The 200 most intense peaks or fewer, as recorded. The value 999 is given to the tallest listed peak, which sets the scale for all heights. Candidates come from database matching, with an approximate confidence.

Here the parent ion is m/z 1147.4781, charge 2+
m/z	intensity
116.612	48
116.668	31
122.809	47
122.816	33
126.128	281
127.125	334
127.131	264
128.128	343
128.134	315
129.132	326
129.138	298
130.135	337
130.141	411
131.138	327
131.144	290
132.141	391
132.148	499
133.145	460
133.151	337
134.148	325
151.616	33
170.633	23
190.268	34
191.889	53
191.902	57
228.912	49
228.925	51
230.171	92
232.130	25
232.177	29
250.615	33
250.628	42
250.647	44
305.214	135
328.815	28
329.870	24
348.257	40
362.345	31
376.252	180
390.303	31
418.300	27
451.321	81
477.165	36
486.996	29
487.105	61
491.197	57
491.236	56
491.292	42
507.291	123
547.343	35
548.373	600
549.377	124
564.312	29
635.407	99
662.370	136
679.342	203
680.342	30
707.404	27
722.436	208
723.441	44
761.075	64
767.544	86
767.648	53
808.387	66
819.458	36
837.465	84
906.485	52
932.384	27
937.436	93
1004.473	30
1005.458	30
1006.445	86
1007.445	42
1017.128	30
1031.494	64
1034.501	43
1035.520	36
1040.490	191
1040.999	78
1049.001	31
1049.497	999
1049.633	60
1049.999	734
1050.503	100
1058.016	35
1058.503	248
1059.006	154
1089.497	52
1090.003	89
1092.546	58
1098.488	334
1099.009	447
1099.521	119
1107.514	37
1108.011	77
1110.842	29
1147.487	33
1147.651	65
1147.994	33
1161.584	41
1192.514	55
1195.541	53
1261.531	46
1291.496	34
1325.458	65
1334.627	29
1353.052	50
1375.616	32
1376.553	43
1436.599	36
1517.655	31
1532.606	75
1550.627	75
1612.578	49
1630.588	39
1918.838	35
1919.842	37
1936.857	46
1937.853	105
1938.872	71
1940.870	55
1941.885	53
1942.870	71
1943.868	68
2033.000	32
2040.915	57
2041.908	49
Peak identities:
| m/z | ion |
|---|---|
| 451.321 | y1 |
| 548.373 | y2 |
| 635.407 | y3 |
| 722.436 | y4 |
| 837.465 | y5 |
| 1004.473 | y6 |
| 376.252 | b1 |
| 507.291 | b2 |
| 564.312 | b3 |
| 679.342 | b4 |
| 808.387 | b5 |
| 937.436 | b6 |
| 819.458 | y5-H2O |
| 906.485 | y6-H3PO4 |
| 1035.520 | y7-H3PO4 |
| 1092.546 | y8-H3PO4 |
| 1517.655 | y11-H3PO4 |
| 1006.445 | b7-H3PO4 |
| 1192.514 | b9-H3PO4 |
| 348.257 | a1 |
| 1098.488 | p-H3PO4^2 |
| 305.214 | whole tag |
| 126.128 | reporter |
| 127.125 | reporter |
| 127.131 | reporter |
| 128.128 | reporter |
| 128.134 | reporter |
| 129.132 | reporter |
| 129.138 | reporter |
| 130.135 | reporter |
| 130.141 | reporter |
| 131.138 | reporter |
| 131.144 | reporter |
| 132.141 | reporter |
| 132.148 | reporter |
| 133.145 | reporter |
| 133.151 | reporter |
| 134.148 | reporter |
| 549.377 | y2+i |
| 680.342 | b4+i |
| 723.441 | y4+i |
| 1007.445 | b7-H3PO4+i |
Putative peptide: [TMTpro]-AMGDEES[Phospho]GES[Phospho]DSSPK[TMTpro]
Assignment confidence: 99%
Modified residues: a TMTpro tag on the N-terminus, phosphorylation on S7, phosphorylation on S10 and a TMTpro tag on K15; Calculated mass: 2292.9356 Da; Mass error: +2.7 ppm; Explained intensity: 56%; Bond coverage: 12 of 14; Protein's organism: Mus musculus; Observed mass: 2292.942 Da

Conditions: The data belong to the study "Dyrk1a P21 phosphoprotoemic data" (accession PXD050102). The sample was sourced from Mus musculus. Proteolytic enzyme: trypsin. Acquisition: HCD on Orbitrap Fusion.